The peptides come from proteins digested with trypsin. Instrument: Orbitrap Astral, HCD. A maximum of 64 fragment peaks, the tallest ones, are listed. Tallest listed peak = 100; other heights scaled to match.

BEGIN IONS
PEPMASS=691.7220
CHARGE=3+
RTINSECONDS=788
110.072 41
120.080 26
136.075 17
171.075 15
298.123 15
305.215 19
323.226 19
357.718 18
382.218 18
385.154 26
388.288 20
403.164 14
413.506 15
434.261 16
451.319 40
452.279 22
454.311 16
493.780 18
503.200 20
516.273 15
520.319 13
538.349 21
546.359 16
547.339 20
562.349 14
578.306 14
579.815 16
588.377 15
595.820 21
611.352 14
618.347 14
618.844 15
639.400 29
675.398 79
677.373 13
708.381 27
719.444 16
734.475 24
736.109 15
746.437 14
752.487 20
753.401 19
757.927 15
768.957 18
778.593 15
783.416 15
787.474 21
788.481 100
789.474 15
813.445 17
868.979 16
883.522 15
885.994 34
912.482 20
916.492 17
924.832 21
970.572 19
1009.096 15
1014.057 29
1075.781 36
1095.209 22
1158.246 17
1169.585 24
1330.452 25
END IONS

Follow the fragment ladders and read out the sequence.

The precursor ion at m/z 691.7220 carries charge 3+, so its neutral mass is 2072.144 Da.

The y ladder begins at 19.018 (water plus a proton) and is read from the C-terminus:
y1 451.319: +432.301 = K(+304.21)
y2 538.349: +87.030 = S
y3 639.400: +101.051 = T
y4 752.487: +113.087 = L/I
y5 883.522: +131.035 = M
From the last y ion to the whole peptide (MH+): 1189.63 = a gap, left open

The b series goes from the N-terminus, and its starting value is a proton (1.007):
b1 434.261: +433.254 = E with the terminal +304.21
b2 547.339: +113.078 = L/I
b3 675.398: +128.059 = Q
b4 788.481: +113.083 = L/I

Given the precursor mass, the b ion at 788.481 and the y ion at 883.522 break bonds that are 402.16 apart: a gap, left open

Partial sequence: (tmtpro)-ELQL<402.16>MLTSK(tmtpro). L stands for leucine or isoleucine, which have the same mass.

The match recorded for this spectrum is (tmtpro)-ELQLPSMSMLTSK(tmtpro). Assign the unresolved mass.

402.16: PSMS, 402.157 by calculation
The whole peptide comes to 2072.151 Da, against 2072.144 measured.

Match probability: 99%
Annotation:
cleaved tag	305.215
internal PSMS	403.164
b1	434.261
y1	451.319
y2	538.349
b2	547.339
y3	639.400
b3	675.398
y4-H2O	734.475
y4	752.487
b4	788.481
y5	883.522